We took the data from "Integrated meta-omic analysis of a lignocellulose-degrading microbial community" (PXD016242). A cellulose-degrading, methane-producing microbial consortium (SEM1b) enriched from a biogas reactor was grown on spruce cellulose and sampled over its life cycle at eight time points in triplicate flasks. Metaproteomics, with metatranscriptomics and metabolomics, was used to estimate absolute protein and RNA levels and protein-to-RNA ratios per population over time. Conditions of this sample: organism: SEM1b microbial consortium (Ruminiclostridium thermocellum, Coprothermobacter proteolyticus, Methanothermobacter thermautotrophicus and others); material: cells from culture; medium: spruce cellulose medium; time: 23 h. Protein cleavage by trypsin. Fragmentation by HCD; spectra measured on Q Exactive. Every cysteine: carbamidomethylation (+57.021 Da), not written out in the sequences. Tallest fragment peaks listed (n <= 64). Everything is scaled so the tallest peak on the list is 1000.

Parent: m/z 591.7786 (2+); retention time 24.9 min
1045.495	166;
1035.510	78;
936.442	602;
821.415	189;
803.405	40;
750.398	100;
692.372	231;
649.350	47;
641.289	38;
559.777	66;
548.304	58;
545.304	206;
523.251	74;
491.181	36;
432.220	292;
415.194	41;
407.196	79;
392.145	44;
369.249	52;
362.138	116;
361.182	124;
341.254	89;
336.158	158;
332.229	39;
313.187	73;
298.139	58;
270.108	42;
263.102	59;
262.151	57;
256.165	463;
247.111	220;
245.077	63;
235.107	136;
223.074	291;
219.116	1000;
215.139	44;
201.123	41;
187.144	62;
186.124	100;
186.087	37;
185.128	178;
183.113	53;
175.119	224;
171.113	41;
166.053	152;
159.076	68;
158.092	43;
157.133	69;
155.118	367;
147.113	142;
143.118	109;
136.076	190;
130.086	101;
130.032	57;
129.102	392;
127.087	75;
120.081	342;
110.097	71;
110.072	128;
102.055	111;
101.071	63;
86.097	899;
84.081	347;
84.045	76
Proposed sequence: M[Oxidation]VDEFIAGER (almost certain)
PTMs: oxidation on M1
Elemental formula: C50H79N13O18S
Precursor error: +3.4 ppm
Intensity explained: 54%
Backbone bonds with an ion: 8 of 9
Source protein: Inositol-3-phosphate synthase (DNK57_05655, A0A842YPJ7)
Protein's organism: Methanothermobacter thermautotrophicus
Observed mass: 1181.543 Da
Fragment matches:
| m/z | ion |
|---|---|
| 219.116 | a(2) |
| 86.097 | immonium L/I |
| 936.442 | y(8) |
| 120.081 | immonium F |
| 432.220 | y(4) |
| 692.372 | y(6) |
| 175.119 | y(1) |
| 247.111 | b(2) |
| 545.304 | y(5) |
| 821.415 | y(7) |
| 185.128 | int. IA |
| 361.182 | y(3) |
| 362.138 | b(3) |
| 102.055 | immonium E |
| 1035.510 | y(9) |
| 84.045 | immonium E-H2O |
| 157.133 | int. IA-CO |
| 559.777 | parent-CH4SO²⁺ |
| 245.077 | int. DE |
| 298.139 | b(3)-CH4SO |
| 183.113 | b(2)-CH4SO |
| 392.145 | int. DEF |
| 158.092 | y(1)-NH3 |
| 415.194 | y(4)-NH3 |
| 803.405 | y(7)-H2O |
| 491.181 | b(4) |